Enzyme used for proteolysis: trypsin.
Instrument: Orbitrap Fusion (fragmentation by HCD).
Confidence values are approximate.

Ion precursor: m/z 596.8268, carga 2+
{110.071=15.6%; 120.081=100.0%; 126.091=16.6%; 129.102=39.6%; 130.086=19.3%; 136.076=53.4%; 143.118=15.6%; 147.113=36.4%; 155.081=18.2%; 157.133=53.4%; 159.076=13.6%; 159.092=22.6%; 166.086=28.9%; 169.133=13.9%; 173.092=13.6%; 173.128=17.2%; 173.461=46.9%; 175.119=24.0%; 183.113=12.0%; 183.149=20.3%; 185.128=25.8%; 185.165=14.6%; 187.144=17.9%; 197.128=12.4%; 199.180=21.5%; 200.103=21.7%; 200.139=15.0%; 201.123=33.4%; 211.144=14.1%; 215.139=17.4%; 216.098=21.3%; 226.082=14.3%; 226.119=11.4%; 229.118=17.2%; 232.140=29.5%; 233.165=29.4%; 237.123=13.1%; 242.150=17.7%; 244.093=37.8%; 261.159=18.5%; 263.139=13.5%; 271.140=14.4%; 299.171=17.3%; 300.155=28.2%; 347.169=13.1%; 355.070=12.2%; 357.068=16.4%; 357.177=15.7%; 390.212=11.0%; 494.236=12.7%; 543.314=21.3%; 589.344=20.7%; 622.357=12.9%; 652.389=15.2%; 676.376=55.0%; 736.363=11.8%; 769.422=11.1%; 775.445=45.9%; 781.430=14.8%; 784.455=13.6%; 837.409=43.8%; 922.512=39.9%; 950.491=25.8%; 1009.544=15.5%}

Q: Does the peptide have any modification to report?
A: No.

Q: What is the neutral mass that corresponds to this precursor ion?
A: 1191.639 Da [(m/z − 1.00728) × 2].

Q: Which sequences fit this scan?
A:
  AGAAFVSPFIGR | confident

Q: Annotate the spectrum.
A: {"y1": 175.119, "y2": 232.140, "y5": 589.344, "y6": 676.376, "y7": 775.445, "y8": 922.512, "b3": 200.103, "b4": 271.140, "GAAF internal": 347.169, "immonium F": 120.081}

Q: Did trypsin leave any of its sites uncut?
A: Count: 0.

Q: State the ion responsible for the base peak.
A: The ion immonium F accounts for m/z 120.081: the immonium ion of phenylalanine.

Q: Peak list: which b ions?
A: b3 and b4.